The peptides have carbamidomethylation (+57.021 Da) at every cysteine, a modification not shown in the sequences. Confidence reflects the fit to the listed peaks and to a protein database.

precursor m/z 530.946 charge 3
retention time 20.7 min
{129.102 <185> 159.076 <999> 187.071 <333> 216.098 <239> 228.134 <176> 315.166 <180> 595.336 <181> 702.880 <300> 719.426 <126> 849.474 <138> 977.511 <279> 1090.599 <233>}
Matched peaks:
719.426,y6
977.511,y8
1090.599,y9
595.336,y10++
702.880,y13++
187.071,b2
129.102,y1-H2O
159.076,a2
216.098,internal ASG
228.134,internal GAV
315.166,internal SGAV
Best match: DASGAVIEEQ[+0.9840]ITTKK
Match probability: 0.85
Alternatives: n/a
Calculated mass: 1589.8148 Da
Cleavages seen: 5 of 14
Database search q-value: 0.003
Measured neutral mass: 1589.816 Da

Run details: Peptides were generated by digestion with trypsin. MS used: Orbitrap Astral.